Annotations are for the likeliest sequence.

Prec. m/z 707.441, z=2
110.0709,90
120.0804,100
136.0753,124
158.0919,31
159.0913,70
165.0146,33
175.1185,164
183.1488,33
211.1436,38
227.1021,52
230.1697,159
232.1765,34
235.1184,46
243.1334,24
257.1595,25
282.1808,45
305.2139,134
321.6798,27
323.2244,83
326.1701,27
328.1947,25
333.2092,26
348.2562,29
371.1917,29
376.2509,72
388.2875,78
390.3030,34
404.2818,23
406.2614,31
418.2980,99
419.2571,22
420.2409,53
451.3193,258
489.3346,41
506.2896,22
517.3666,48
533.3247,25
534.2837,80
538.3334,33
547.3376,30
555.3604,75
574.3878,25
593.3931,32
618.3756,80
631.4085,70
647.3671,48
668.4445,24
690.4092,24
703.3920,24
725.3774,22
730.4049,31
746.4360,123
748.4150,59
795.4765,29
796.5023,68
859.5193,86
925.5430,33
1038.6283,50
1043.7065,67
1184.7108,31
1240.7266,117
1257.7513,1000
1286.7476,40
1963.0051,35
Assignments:
175.1185  y1 +R
555.3604  y5
668.4445  y6 +L
796.5023  y7 +Q
925.5430  y8 +E
1038.6283  y9 +L
376.2509  b1 +[TMTpro]-A
489.3346  b2 +L
618.3756  b3 +E
746.4360  b4 +Q
859.5193  b5 +L
158.0919  y1-17
257.1595  y2-17
328.1947  y3-17
538.3334  y5-17
348.2562  a1
282.1808  int. PLA
371.1917  int. LEQ
305.2139  tag ion
Sequences that fit: {"[TMTpro]-ALEQLPLAVR": 0.99}
Modifications: a TMTpro tag on the N-terminus; Calculated monoisotopic mass: 1412.8676 Da; Matched intensity: 25%; Bonds covered: 6 of 9; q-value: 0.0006; Order not shown by the fragments: P6-V9

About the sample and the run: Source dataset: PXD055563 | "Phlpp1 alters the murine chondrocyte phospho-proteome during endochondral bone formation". The sample is from Mus musculus. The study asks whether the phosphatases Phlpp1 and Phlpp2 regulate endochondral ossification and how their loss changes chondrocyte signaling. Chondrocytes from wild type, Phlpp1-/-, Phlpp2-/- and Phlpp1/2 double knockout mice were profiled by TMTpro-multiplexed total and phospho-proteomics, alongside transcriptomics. Experimental condition: material: chondrocytes; extract: total protein (unenriched); fraction: 09. Enzyme: trypsin. Acquired on Orbitrap Fusion Lumos.